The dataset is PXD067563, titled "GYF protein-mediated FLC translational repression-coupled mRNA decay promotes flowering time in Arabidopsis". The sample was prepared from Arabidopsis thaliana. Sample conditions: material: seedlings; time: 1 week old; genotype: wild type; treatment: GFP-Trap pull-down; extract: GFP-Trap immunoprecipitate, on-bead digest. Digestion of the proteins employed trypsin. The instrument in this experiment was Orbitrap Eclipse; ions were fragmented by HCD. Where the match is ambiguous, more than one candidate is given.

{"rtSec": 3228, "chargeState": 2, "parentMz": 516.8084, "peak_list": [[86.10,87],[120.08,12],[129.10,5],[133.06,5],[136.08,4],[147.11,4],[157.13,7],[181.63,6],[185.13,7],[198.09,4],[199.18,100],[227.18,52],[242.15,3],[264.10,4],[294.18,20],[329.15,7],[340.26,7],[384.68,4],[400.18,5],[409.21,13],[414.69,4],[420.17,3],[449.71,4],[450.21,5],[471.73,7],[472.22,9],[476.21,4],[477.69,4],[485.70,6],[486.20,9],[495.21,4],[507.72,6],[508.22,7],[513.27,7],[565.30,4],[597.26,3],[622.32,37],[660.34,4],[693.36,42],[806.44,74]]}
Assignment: LILAGGVDFK
ID confidence: secure, 99%
Bond coverage: 7 of 9
Peak labels: imm(L/I) 86.10, imm(F) 120.08, y1-H2O 129.10, y1 147.11, int(LA-CO) 157.13, int(LA) 185.13, a2 199.18, b2 227.18, int(LAG) 242.15, y2 294.18, int(GGVD) 329.15, b3 340.26, y3 409.21, y5 565.30, y6 622.32, y7 693.36, y8 806.44